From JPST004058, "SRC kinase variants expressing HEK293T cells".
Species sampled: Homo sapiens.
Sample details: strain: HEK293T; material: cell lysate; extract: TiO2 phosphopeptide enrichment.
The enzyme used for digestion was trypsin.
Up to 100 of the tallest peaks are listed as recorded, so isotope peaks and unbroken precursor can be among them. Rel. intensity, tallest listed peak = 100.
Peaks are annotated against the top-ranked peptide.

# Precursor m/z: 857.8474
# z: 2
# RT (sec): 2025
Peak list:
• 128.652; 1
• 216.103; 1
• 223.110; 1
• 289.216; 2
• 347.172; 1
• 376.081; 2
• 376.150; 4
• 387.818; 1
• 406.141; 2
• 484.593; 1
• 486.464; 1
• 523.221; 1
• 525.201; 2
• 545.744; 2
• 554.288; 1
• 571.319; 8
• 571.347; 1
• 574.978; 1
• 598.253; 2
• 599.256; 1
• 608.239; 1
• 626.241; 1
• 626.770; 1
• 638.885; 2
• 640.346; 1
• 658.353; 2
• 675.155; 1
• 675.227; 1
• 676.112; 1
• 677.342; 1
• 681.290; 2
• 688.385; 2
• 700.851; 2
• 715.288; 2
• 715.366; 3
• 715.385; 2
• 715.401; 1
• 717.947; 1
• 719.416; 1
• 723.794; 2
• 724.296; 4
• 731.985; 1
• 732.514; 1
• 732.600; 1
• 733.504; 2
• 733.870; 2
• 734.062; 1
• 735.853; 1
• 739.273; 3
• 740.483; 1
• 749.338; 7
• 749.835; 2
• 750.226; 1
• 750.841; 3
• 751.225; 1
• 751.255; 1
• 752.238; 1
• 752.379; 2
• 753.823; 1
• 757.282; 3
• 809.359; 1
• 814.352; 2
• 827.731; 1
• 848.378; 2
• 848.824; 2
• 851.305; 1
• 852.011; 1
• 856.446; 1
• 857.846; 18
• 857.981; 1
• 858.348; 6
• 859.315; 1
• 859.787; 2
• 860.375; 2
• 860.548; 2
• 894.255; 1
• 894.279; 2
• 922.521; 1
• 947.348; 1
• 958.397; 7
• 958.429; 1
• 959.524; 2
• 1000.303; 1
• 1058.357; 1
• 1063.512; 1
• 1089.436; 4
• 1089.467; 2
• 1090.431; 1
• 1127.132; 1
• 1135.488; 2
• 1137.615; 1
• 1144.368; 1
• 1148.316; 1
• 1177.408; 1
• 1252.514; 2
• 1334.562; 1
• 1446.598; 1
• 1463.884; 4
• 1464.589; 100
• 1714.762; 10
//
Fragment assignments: 571.319 = y5, 658.353 = y6 +S, 715.366 = y7 +G, 958.397 = y8 +Y[+79.9663], 1089.436 = y9 +M, 1252.514 = y10 +Y, 1464.589 = y12 +PD, 626.241 = b5, 757.282 = b6 +M, 1000.303 = b7 +Y[+79.9663], 1144.368 = b9 +GS, 554.288 = y5-NH3, 640.346 = y6-H2O, 723.794 = y12-H2O++, 724.296 = y12-NH3++, 608.239 = b5-H2O, 739.273 = b6-H2O, 223.110 = a2, 848.824 = precursor-H2O++, 857.846 = precursor++, 376.150 = int YPD, 858.348 = precursor++ iso1, 1090.431 = y9 iso1
Interpretation: SYPDYMY[+79.9663]GSPGELR - 99%
Monoisotopic mass: 1713.6746 Da
Cleavages seen: 7 of 13
Protein's organism: Homo sapiens
Precursor neutral mass: 1713.680 Da
Order not shown by the fragments: S1-Y2, P3-D4, P10-R14